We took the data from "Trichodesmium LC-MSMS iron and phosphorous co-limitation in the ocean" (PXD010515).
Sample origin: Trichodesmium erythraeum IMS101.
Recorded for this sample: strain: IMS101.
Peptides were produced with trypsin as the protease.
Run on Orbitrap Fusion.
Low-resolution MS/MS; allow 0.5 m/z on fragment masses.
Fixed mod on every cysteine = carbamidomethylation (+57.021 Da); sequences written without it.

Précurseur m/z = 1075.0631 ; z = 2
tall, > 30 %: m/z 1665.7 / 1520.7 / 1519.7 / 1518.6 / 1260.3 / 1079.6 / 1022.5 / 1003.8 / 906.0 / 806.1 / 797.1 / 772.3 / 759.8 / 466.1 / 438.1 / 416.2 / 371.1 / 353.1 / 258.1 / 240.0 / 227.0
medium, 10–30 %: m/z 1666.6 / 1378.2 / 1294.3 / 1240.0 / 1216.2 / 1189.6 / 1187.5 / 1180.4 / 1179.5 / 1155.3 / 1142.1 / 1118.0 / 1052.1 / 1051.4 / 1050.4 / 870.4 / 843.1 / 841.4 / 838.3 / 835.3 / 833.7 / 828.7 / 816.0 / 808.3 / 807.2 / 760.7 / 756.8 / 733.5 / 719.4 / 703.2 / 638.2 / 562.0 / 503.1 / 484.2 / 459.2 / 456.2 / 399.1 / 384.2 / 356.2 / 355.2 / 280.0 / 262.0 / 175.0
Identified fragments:
y1 175.0
y3 416.2
y6 772.3
y8 1050.4
y9 1179.5
y12 1518.6
y12++ 759.8
y13 1665.7
y13++ 833.7
b2 258.1
b3 371.1
b4 484.2
y3-NH3 399.1
y7-NH3 870.4
b2-H2O 240.0
b3-H2O 353.1
b4-H2O 466.1
a4 456.2
y9 isotope 1180.4
y12 isotope 1519.7
y13 isotope 1666.6
Top hit: EQLIFPEIEYDKIDQIR - near certain
Molecular formula: C98H153N23O31
Monoisotopic mass: 2148.1103 Da
Intensity explained: 46%
Bonds covered: 9 of 16
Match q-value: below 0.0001
Observed mass: 2148.112 Da
Residues whose order the peaks leave open: E1-Q2, P6-I8, Y10-D11, K12-D14, Q15-I16